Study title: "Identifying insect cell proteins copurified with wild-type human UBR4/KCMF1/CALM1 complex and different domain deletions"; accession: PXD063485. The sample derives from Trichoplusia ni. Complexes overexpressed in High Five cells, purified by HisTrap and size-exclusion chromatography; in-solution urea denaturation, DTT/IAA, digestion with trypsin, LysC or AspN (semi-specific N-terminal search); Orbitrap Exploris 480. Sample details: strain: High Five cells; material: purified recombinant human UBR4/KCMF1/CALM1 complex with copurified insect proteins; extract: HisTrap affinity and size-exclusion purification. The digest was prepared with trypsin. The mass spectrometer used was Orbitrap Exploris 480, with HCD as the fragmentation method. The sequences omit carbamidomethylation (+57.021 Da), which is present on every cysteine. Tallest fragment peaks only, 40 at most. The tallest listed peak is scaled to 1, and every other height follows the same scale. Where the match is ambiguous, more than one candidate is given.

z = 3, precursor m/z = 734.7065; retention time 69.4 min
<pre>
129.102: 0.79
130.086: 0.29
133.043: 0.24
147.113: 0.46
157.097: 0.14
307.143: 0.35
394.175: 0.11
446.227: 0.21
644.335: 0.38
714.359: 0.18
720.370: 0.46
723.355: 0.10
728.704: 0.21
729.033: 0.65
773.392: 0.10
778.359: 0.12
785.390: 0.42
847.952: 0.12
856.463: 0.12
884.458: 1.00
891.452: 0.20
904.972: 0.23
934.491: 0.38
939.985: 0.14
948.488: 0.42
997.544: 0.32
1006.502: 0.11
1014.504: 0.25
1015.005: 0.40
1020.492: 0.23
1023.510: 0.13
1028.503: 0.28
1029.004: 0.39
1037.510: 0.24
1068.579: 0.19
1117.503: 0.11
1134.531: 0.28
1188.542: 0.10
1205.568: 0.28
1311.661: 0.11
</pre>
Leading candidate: (+43.01)-LDTQRGAVLANELRNNSCK
Confidence in the match: 0.90
Formula: C88H152N32O32S; Precursor mass error: +0.3 ppm; Explained intensity: 87%; Backbone bonds with an ion: 15 of 18; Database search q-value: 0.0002; Organism: Trichoplusia ni; Precursor neutral mass: 2201.098 Da
Identified fragments:
<pre>
129.102: 0.79 a1+
130.086: 0.29 y1-NH3+
133.043: 0.24 imm. C(cam)
147.113: 0.46 y1+
157.097: 0.14 b1+
307.143: 0.35 y2+
394.175: 0.11 y3+
446.227: 0.21 y7++
644.335: 0.38 y17+++
714.359: 0.18 b6+
720.370: 0.46 none
723.355: 0.10 none
728.704: 0.21 precursor-H2O+++
729.033: 0.65 precursor-NH3+++
773.392: 0.10 y14++
778.359: 0.12 y6+
785.390: 0.42 b7+
847.952: 0.12 b15++
856.463: 0.12 a8+
884.458: 1.00 b8+
891.452: 0.20 y7+
904.972: 0.23 b16++
934.491: 0.38 none
939.985: 0.14 none
948.488: 0.42 b17++
997.544: 0.32 b9+
1006.502: 0.11 none
1014.504: 0.25 y18-H2O++
1015.005: 0.40 y18-NH3++
1020.492: 0.23 y8+
1023.510: 0.13 y18++
1028.503: 0.28 b18++
1029.004: 0.39 b18++ iso1
1037.510: 0.24 none
1068.579: 0.19 b10+
1117.503: 0.11 y9-NH3+
1134.531: 0.28 y9+
1188.542: 0.10 y10-NH3+
1205.568: 0.28 y10+
1311.661: 0.11 b12+
</pre>